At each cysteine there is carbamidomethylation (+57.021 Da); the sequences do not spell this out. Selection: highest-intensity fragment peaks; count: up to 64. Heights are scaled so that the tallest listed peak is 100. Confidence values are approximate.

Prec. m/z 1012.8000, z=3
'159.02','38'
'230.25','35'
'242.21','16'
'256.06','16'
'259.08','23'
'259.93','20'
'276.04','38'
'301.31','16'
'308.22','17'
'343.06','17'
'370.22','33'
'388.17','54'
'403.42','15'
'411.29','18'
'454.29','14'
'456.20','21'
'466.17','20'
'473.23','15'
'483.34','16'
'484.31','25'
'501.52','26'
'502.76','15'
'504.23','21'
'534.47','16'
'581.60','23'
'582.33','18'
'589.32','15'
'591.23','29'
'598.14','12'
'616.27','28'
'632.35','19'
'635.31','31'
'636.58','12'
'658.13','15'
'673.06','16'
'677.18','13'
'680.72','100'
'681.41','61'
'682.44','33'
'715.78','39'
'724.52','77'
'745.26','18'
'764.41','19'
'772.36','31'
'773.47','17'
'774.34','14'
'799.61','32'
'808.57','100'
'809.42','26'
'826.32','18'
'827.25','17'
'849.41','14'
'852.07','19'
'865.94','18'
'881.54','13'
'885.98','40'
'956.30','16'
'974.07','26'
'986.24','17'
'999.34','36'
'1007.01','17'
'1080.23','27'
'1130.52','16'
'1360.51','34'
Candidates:
- TGTQIDFDNVDTNPASPTYNLHTEETR (confidence 99%)
Modified residues: none
Molecular formula: C128H194N36O50
Calculated mass: 3035.3745 Da
Bond coverage: 12 of 26
Fragment assignments: b2 159.02; y2-NH3 259.08; y2 276.04; b4-H2O 370.22; b4 388.17; a5 473.23; b5-NH3 484.31; b6 616.27; y10^2+ 632.35; y5 635.31; y11^2+ 680.72; y12^2+ 724.52; b7-H2O 745.26; y6 772.36; y6 13C 773.47; y14^2+ 808.57; y8 999.34; parent-H2O^3+ 1007.01; y19^2+ 1080.23; y11 1360.51

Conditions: Species in the dataset: Rhizobium sp. Leaf68 and Sphingomonas sp. Leaf257. Peptides were produced with trypsin as the protease. Setup: Orbitrap Fusion, HCD. Fragments were measured at unit resolution, so match them within 0.5 m/z.